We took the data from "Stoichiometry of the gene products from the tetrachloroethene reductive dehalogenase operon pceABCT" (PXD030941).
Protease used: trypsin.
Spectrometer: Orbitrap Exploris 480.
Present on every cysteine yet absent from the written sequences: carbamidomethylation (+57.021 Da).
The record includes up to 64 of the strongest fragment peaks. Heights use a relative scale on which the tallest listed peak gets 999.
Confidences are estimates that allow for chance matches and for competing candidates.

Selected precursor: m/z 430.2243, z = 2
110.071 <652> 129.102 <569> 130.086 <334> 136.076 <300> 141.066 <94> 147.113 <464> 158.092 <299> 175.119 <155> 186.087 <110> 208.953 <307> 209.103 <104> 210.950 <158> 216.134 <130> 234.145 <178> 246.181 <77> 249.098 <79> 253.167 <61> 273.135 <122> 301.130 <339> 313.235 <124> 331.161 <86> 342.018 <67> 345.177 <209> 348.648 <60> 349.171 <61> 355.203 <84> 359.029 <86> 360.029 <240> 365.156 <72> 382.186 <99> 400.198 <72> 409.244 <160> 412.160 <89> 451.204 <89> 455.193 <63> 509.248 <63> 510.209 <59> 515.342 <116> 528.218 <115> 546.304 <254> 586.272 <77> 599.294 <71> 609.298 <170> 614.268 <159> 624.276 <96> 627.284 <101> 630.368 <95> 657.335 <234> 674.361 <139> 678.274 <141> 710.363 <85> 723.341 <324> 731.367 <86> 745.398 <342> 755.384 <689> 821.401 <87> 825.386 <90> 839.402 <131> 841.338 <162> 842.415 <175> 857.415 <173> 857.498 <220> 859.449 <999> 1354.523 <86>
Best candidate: NAQHYVK [firm, 99%]
Chemical formula: C38H58N12O11
Matched intensity: 37%
Bonds covered: 6 of 6
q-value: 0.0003
Neutral mass: 858.434 Da
Fragment annotation:
  110.071 immonium H
  129.102 y1-H2O
  130.086 y1-NH3
  136.076 immonium Y
  147.113 y1
  158.092 a2
  186.087 b2
  246.181 y2
  400.198 HYV internal
  409.244 y3
  451.204 b4
  546.304 y4
  586.272 a5
  614.268 b5
  657.335 y5-NH3
  674.361 y5
  745.398 y6